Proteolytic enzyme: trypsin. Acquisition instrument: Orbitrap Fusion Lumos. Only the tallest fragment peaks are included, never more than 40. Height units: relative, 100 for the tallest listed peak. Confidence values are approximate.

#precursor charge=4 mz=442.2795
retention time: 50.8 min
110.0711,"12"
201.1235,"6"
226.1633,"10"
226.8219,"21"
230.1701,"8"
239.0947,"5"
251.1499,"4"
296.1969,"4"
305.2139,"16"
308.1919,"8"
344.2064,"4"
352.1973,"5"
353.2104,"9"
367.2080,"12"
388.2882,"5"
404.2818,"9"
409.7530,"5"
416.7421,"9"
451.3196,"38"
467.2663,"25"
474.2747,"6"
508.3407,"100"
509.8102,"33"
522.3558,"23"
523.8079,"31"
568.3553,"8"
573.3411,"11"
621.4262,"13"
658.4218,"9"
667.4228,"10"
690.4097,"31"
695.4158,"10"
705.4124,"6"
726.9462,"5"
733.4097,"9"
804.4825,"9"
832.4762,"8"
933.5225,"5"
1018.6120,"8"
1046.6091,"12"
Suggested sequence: VTIHTARPGIVIGK(tmtpro), 0.99
Modified residues: a TMTpro tag on K14
Calculated mass: 1765.0899 Da
Share of listed intensity explained: 56%
Backbone bonds with an ion: 8 of 13
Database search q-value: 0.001
Observed mass: 1765.089 Da
Stretches of unproven order: V1-T2, T5-G9
Fragment annotation:
Imm-H: 110.0711
b_2: 201.1235
y_1²⁺: 226.1633
IH internal: 251.1499
b_3-H2O: 296.1969
cleaved tag: 305.2139
TIH internal: 352.1973
y_1: 451.3196
b_9²⁺: 467.2663
y_2: 508.3407
b_10²⁺: 523.8079
b_11²⁺: 573.3411
y_3: 621.4262
y_10²⁺: 658.4218
y_11²⁺: 726.9462
b_9: 933.5225
a_10: 1018.6120
b_10: 1046.6091